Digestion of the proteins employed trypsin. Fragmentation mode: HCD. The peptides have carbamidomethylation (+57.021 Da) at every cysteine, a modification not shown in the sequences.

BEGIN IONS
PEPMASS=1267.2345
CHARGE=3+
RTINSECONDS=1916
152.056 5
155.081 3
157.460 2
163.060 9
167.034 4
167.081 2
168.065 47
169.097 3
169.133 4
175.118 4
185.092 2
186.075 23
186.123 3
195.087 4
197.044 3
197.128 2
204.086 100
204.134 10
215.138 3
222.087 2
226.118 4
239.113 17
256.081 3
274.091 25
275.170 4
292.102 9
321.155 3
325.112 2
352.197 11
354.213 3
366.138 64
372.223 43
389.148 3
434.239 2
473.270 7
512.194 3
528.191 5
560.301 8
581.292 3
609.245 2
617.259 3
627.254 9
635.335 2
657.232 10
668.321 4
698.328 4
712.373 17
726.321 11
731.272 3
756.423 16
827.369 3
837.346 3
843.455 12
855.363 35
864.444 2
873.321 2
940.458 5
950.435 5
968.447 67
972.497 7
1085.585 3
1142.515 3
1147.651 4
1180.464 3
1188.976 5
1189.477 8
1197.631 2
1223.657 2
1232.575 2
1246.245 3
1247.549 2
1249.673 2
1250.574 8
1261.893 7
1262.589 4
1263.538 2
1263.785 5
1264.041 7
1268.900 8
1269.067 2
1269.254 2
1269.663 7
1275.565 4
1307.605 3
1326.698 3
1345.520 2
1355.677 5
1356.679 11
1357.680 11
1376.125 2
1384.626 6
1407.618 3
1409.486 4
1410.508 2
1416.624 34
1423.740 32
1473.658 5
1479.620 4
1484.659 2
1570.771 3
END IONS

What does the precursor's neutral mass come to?
The value is 3798.682 Da, the product of (m/z − 1.00728) and 3.

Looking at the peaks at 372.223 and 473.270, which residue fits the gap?
The two peaks differ by 101.047; this matches threonine (T), residue mass 101.048.

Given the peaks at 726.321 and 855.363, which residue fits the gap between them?
A residue mass of 129.043, that of glutamate (E), matches the observed gap of 129.042.

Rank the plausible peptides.
THLCDVEIPGQGPM[Oxidation]CESNSTM[Oxidation]PGPSLESPVSTPAGK
Assignment confidence: 0.99
Next best: none close

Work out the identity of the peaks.
155.081 internal-PG | 167.081 internal-PS-H2O | 169.097 internal-PA | 169.133 internal-PV-CO | 185.092 internal-PS | 186.123 y_2-H2O | 197.128 internal-PV | 204.134 y_2 | 226.118 internal-PAG | 239.113 b_2 | 275.170 y_3 | 352.197 b_3 | 354.213 y_4-H2O | 372.223 y_4 | 389.148 internal-LCD | 473.270 y_5 | 560.301 y_6 | 581.292 internal-PGPSLE | 609.245 b_5-H2O | 627.254 b_5 | 635.335 y_13²⁺ | 698.328 a_6 | 712.373 y_15²⁺ | 726.321 b_6 | 756.423 y_8 | 827.369 a_7 | 837.346 b_7-H2O | 843.455 y_9 | 855.363 b_7 | 940.458 a_8 | 950.435 b_8-H2O | 968.447 b_8 | 972.497 y_10 | 1085.585 y_11 | 1180.464 b_21-NH3²⁺ | 1188.976 b_21²⁺ | 1189.477 b_21²⁺ M+1 | 1232.575 b_11-H2O | 1250.574 b_11 | 1269.663 y_13 | 1275.565 y_25²⁺ | 1307.605 b_12 | 1326.698 y_14 | 1384.626 y_28-CH4SO²⁺ | 1407.618 y_28-H2O²⁺ | 1416.624 y_28²⁺ | 1423.740 y_15 | 1570.771 y_16

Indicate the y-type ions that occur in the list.
y2, y3, y4, y5, y6, y8, y9, y10, y11, y13, y14, y15, y16, y25 and y28.